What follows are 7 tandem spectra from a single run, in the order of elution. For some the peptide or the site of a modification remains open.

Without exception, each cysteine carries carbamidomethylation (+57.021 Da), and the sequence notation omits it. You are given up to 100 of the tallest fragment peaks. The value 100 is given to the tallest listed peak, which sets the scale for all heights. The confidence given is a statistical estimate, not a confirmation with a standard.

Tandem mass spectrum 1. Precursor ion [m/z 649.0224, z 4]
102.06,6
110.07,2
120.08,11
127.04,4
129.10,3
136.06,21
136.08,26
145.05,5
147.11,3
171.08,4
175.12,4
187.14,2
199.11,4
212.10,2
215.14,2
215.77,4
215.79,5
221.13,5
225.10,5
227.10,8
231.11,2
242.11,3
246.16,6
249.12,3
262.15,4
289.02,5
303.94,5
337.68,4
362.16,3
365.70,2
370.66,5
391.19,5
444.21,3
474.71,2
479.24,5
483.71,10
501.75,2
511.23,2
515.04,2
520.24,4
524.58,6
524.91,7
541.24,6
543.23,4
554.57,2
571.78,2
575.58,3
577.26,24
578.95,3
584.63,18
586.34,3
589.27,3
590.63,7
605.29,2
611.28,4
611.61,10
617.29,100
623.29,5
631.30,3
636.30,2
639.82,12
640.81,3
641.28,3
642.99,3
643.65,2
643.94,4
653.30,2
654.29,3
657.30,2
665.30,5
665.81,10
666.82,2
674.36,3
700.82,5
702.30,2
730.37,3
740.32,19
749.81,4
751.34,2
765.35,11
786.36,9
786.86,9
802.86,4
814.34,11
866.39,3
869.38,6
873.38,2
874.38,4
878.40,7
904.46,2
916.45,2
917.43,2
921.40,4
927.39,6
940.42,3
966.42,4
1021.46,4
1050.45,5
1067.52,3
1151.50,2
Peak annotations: y(1) = 175.12, y(2) = 262.15, y(3) = 391.19, y(4) = 520.24, y(5) = 577.26, y(6) = 740.32, y(6)++ = 370.66, y(7) = 869.38, y(8) = 966.42, y(8)++ = 483.71, b(2) = 225.10, b(3) = 362.16, b(12)++ = 749.81, b(13)++ = 814.34, b(13)+++ = 543.23, b(14)+++ = 575.58, b(15)++ = 927.39, y(8)-H2O++ = 474.71, b(10)-H3PO4++ = 571.78, b(11)-H3PO4++ = 636.30, b(12)-H3PO4++ = 700.82, b(13)-H3PO4++ = 765.35, b(15)-H3PO4++ = 878.40, Imm-E = 102.06, Imm-H = 110.07, Imm-Y = 136.08
Possible sequences:
#1 SHHLAHYRAS[Phospho]EEEPEYGEESR	95%
From protein: Secretogranin-1 (Chgb, P16014)
Position in protein: 333-353
Taxon: Mus musculus
Precursor neutral mass: 2592.060 Da
Order taken from the database: S1-H2, L4-E12

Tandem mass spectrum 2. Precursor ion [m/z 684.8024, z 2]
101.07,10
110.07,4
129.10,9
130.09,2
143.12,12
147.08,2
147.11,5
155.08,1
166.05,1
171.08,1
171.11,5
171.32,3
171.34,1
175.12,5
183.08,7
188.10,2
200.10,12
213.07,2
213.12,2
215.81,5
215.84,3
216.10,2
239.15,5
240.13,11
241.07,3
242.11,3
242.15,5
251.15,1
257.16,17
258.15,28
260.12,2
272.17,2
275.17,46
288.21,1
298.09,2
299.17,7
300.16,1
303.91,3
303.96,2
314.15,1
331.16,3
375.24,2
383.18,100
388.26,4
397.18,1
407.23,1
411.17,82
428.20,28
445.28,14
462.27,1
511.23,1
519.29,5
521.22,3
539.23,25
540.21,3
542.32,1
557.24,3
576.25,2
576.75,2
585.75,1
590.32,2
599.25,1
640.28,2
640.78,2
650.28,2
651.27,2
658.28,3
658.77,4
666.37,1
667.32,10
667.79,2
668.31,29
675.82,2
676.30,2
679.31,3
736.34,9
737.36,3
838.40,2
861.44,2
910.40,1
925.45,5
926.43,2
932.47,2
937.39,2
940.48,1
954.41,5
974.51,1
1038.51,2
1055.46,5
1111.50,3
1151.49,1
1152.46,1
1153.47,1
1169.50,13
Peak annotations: y(1) = 175.12, y(2) = 288.21, y(3) = 375.24, y(4) = 462.27, y(5) = 519.29, y(6) = 679.31, y(7) = 736.34, y(8) = 954.41, y(9) = 1055.46, y(10) = 1169.50, b(2) = 200.10, b(3) = 314.15, y(6)-H2O++ = 331.16, y(8)-NH3 = 937.39, y(10)-H2O = 1151.49, y(10)-NH3 = 1152.46, y(10)-H2O++ = 576.25, y(10)-NH3++ = 576.75, y(11)-H2O++ = 640.28, y(11)-NH3++ = 640.78, b(2)-NH3 = 183.08, b(4)-H2O = 397.18, Imm-Q = 101.07, y(10)-NH3 iso1 = 1153.47
Possible sequences:
#1 AQNTW[Dioxidation]GCGSSLR	40%
#2 something unlisted	60%
Precursor neutral mass: 1367.590 Da

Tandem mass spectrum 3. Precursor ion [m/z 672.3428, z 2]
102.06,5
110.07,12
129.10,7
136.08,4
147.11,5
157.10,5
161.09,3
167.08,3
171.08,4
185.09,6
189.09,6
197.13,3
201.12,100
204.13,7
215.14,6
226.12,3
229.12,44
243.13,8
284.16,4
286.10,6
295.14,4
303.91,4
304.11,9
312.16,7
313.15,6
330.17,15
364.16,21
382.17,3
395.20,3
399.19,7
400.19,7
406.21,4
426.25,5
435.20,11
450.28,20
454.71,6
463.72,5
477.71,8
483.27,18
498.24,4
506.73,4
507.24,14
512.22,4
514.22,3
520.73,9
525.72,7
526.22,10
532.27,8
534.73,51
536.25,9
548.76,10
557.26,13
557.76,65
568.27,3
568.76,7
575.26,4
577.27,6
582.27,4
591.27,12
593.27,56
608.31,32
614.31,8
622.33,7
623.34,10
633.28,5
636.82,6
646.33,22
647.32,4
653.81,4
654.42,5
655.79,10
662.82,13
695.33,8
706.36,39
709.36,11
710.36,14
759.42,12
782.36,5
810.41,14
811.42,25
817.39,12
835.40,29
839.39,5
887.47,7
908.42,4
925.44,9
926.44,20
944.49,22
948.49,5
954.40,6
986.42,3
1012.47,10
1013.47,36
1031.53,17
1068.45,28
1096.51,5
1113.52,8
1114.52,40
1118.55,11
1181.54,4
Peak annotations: y(4) = 426.25, y(5) = 483.27, y(6) = 646.33, y(7) = 759.42, y(8) = 887.47, y(9) = 944.49, y(10) = 1031.53, y(11) = 1118.55, y(12)++ = 608.31, y(13)++ = 636.82, b(3) = 226.12, b(4) = 313.15, b(4)-H2O = 295.14, b(5)-H2O = 382.17, Imm-Y = 136.08
Possible sequences:
#1 AGPSSGQIYGPGPR	90%
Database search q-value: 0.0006
From protein: Lipoma-preferred partner homolog (Lpp, Q8BFW7)
Position in protein: 237-250
Taxon: Mus musculus
Precursor neutral mass: 1342.671 Da
Specificity: one end was not made by the enzyme
Order taken from the database: P11-R14

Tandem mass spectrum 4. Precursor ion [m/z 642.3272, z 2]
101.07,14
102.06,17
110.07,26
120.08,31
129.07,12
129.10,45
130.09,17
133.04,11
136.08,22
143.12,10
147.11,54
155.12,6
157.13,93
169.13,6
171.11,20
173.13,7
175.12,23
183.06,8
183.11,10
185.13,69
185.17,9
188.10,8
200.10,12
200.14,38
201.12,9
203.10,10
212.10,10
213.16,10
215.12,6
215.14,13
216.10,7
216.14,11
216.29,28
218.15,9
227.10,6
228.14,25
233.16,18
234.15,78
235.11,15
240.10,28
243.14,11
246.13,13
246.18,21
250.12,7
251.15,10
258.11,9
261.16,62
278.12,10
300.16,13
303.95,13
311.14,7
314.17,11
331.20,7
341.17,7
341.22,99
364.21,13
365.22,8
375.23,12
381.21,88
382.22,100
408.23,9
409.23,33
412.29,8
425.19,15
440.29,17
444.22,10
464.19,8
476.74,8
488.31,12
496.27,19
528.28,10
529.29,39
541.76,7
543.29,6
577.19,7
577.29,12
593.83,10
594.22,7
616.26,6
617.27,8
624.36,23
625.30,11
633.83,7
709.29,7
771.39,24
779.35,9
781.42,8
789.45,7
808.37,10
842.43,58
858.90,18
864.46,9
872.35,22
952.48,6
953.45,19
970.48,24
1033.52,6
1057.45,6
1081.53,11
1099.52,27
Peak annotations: y(1) = 147.11, y(2) = 246.18, y(3) = 375.23, y(4) = 488.31, y(7) = 771.39, y(8) = 842.43, y(9) = 970.48, y(10) = 1099.52, b(2) = 185.13, b(3) = 314.17, y(1)-H2O = 129.10, y(1)-NH3 = 130.09, y(9)-H2O = 952.48, y(9)-NH3 = 953.45, y(9)-H2O++ = 476.74, y(10)-H2O = 1081.53, a(2) = 157.13, GEL internal = 300.16, Imm-Q = 101.07, Imm-E = 102.06
Possible sequences:
#1 ALEQAN[Ammonia-loss]GELEVK	70%
#2 something unlisted	30%
Precursor neutral mass: 1282.640 Da

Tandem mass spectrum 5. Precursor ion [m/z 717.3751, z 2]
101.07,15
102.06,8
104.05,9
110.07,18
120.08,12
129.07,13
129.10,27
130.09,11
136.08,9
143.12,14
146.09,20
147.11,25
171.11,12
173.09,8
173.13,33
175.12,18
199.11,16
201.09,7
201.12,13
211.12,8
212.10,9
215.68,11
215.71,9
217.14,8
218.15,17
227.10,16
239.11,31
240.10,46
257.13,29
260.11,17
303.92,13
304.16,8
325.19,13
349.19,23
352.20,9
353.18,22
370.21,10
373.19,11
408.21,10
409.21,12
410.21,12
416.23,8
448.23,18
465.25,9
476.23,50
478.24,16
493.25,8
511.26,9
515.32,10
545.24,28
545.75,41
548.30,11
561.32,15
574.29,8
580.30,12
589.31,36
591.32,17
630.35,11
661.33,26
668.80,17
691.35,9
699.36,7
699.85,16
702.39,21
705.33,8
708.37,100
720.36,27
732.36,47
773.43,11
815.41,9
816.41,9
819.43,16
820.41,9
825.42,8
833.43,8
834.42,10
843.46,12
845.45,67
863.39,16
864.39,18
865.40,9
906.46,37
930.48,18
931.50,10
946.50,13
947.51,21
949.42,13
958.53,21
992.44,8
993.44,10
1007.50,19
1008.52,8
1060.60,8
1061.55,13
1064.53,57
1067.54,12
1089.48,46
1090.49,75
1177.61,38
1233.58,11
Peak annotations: y(1) = 147.11, y(2) = 218.15, y(3) = 349.19, y(4) = 478.24, y(5) = 591.32, y(6) = 720.36, y(7) = 819.43, y(8) = 906.46, y(9) = 1007.50, y(10) = 1064.53, y(11) = 1177.61, y(11)++ = 589.31, b(2) = 257.13, b(3) = 370.21, y(1)-H2O = 129.10, y(1)-NH3 = 130.09, y(2)-NH3 = 201.12, y(5)-NH3 = 574.29, y(11)-H2O++ = 580.30, b(2)-H2O = 239.11, b(2)-NH3 = 240.10, b(3)-H2O = 352.20, b(3)-NH3 = 353.18, b(4)-NH3 = 410.21, b(5)-NH3 = 511.26, b(8)-H2O = 825.42, b(10)-H2O = 1067.54, a(1) = 101.07, precursor-H2O++ = 708.37, Imm-E = 102.06, Imm-M = 104.05
Possible sequences:
#1 QQLGTSVELEMAK	90%
Precursor neutral mass: 1432.736 Da
Order taken from the database: none

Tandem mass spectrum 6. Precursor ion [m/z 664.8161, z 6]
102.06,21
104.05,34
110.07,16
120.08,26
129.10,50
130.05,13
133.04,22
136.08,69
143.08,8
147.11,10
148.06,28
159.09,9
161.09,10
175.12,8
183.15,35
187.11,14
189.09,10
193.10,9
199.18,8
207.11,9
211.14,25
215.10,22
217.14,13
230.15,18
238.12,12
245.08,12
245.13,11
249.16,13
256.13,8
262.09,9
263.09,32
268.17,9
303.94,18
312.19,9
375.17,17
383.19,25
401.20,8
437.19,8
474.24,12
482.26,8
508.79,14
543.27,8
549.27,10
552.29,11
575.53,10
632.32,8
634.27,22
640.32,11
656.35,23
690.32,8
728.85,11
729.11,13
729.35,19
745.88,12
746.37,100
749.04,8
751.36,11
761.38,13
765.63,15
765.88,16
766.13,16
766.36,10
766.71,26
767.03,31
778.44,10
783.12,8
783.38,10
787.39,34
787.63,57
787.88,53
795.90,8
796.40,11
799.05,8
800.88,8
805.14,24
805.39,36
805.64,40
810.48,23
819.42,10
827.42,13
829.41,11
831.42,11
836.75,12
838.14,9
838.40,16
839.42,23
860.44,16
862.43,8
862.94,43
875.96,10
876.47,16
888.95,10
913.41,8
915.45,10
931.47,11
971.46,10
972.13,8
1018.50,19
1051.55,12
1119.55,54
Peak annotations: y(1) = 175.12, y(7) = 810.48, y(19)+++ = 749.04, y(24)+++ = 971.46, b(2) = 262.09, b(3) = 375.17, b(4) = 474.24, b(5) = 634.27, Imm-E = 102.06, Imm-M = 104.05, Imm-H = 110.07, Imm-F = 120.08, Imm-C(cam) = 133.04
Possible sequences:
#1 TCLVCMASFCQEHLRPHFDSPAFQDHPLQSPIR selected as M+2	35%
#2 something unlisted	65%
Precursor neutral mass: 3982.853 Da (M+2 peak)

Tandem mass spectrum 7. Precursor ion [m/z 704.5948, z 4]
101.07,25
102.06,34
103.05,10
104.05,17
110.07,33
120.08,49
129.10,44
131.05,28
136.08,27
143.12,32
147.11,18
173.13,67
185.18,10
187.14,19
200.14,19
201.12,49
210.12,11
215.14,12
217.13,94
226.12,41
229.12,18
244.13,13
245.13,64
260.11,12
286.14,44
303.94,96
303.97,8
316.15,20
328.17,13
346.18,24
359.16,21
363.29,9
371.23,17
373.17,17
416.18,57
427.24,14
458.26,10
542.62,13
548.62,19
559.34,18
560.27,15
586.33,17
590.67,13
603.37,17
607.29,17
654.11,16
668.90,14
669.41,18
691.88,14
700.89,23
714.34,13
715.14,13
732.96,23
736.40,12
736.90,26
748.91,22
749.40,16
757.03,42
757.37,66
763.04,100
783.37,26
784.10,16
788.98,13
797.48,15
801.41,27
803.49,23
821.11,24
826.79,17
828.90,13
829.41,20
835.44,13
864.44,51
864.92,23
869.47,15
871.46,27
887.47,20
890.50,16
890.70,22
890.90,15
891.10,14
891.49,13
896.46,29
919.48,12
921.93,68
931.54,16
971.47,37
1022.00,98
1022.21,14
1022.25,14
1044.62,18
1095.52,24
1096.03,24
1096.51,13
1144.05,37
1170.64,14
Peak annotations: y(1) = 147.11, y(4) = 559.34, y(9)++ = 607.29, y(13)++ = 828.90, y(15)++ = 921.93, y(16)++ = 971.47, y(17)++ = 1022.00, y(18)++ = 1095.52, y(19)++ = 1144.05, y(19)+++ = 763.04, b(1) = 131.05, b(2) = 244.13, b(3) = 359.16, b(4) = 416.18, y(1)-H2O = 129.10, b(2)-H2O = 226.12, a(1) = 103.05, LDG internal = 286.14, TVD internal = 316.15, PFT-H2O internal = 328.17, PFT internal = 346.18, PFTVD internal = 560.27, Imm-E = 102.06, Imm-H = 110.07, Imm-F = 120.08
Possible sequences:
#1 [Carbamyl]-SLDGIPFTVDACGLIHCIEDFHKK	85%
#2 something unlisted	15%
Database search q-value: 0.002
From protein: Lipoma-preferred partner homolog (Lpp, Q8BFW7)
Position in protein: 509-532
Taxon: Mus musculus
Precursor neutral mass: 2814.350 Da
Order taken from the database: D10-A11, C12-I15, H16-D20, F21-K23

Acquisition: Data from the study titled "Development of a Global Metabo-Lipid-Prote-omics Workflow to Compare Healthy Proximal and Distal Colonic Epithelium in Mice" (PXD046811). The sample was taken from Mus musculus. Sample details: genotype: wild type; health: healthy. Digestion of the proteins employed trypsin. Fragmentation was carried out by HCD, with Q Exactive HF-X as the instrument.